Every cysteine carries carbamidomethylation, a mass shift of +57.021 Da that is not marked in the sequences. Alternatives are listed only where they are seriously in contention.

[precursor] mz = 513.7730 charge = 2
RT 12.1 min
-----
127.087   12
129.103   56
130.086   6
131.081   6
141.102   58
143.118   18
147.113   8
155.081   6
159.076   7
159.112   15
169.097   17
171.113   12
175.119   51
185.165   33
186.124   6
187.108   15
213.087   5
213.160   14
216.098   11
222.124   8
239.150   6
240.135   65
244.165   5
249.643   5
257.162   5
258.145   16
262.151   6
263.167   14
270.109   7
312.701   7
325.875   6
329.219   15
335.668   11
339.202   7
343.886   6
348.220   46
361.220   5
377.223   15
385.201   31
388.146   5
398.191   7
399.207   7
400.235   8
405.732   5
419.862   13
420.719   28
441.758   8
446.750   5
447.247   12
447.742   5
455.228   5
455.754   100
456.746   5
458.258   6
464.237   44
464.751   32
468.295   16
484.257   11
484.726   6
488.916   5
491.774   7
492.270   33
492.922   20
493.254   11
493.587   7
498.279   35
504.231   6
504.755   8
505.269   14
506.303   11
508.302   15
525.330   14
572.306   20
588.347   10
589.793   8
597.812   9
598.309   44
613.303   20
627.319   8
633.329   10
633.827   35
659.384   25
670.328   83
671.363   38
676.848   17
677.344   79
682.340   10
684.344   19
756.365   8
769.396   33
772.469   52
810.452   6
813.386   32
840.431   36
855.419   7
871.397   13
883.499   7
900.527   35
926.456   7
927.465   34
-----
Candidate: VSAVGDHVSR [99%]
Elemental formula: C42H71N15O15
Calculated mass: 1025.5254 Da
Precursor error: +5.9 ppm
Intensity explained: 30%
Residues the ladder does not order: none
Assigned peaks:
175.119	y1 +R
262.151	y2 +S
361.220	y3 +V
498.279	y4 +H
613.303	y5 +D
670.328	y6 +G
335.668	y6++
769.396	y7 +V
385.201	y7++
840.431	y8 +A
420.719	y8++
927.465	y9 +S
464.237	y9++
187.108	b2 +VS
258.145	b3 +A
455.228	y9-H2O++
169.097	b2-H2O
240.135	b3-H2O
339.202	b4-H2O
159.112	a2

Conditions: The protein sample was treated with trypsin for digestion. Measured on LTQ Orbitrap Elite (HCD).